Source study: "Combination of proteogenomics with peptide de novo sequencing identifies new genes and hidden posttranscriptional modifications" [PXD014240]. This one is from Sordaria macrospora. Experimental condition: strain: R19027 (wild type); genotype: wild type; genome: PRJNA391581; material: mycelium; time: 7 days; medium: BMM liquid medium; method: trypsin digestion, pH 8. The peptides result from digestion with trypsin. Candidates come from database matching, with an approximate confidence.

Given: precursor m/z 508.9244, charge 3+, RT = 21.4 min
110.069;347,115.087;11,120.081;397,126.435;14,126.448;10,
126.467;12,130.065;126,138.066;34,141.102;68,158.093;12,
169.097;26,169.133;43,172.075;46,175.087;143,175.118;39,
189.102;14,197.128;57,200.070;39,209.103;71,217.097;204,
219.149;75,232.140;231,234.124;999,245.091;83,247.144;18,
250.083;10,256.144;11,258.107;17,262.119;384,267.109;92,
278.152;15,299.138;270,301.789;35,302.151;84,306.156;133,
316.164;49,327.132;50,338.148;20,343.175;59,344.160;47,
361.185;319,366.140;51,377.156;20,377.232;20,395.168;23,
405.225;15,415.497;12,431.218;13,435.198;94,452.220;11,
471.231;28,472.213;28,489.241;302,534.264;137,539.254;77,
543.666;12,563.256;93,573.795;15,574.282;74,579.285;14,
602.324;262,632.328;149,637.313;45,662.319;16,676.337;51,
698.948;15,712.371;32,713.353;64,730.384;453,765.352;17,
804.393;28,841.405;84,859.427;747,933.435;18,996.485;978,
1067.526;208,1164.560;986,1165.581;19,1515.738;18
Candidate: NFVPAHEQIQEGR
Est. probability: 99%
Mods: none; Backbone bonds with an ion: 10 of 12; Protein match: Formate dehydrogenase (SMACR_02657, A0A8S9A2M9); Position in protein: 211-223; Taxon: Sordaria macrospora; Neutral mass: 1523.751 Da
Fragment assignments:
ion	m/z
imm(F)	120.081
int PA-CO	141.102
y1-NH3+	158.093
int PA	169.097
int VP-CO	169.133
y1+	175.118
int VP	197.128
int AH	209.103
int FV-CO	219.149
y2+	232.140
a2+	234.124
b2-NH3+	245.091
int FV	247.144
int EQ	258.107
b2+	262.119
int HE	267.109
int PAH	306.156
int AHE	338.148
b3-H2O+	343.175
b3-NH3+	344.160
b3+	361.185
int HEQ-H2O	377.156
int HEQ	395.168
int VPAH	405.225
int PAHE	435.198
y4-H2O+	471.231
y4-NH3+	472.213
y4+	489.241
y9++	534.264
int PAHEQ	563.256
b10-NH3++	574.282
y5+	602.324
y11++	632.328
int PAHEQI	676.337
y6-H2O+	712.371
y6-NH3+	713.353
y6+	730.384
y7+	859.427
y8+	996.485
y9+	1067.526